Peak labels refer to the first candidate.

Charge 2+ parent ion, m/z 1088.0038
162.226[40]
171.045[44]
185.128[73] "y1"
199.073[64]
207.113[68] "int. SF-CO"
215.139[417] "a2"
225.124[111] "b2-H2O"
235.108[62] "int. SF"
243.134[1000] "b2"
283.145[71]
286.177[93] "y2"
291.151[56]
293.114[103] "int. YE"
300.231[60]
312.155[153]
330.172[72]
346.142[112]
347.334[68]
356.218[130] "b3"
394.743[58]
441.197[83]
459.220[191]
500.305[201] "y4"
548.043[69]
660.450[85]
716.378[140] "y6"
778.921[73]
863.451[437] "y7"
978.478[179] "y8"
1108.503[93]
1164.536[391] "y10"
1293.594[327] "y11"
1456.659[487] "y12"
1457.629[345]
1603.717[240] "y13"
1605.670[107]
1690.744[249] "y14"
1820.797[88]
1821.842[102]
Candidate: IEIESFYEGEDFSETLTR[Label:13C(6)15N(4)]
Confidence in the match: almost certain, 99%
Molecular formula: C90[13C]6H141N17[15N]4O36
Monoisotopic mass: 2173.9931 Da
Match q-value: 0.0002
Protein: Endoplasmic reticulum chaperone BiP (HSPA5, P11021)
Protein's organism: Homo sapiens
Neutral mass: 2173.993 Da

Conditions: Sample source (organism): Homo sapiens. Conditions of this sample: strain: HEK293; material: cells; extract: streptavidin pulldown; silac mix: light naive cells vs heavy SBP-tagged eIF4A1-expressing cells. Proteins were digested with trypsin. The experiment used Q Exactive as its mass spectrometer.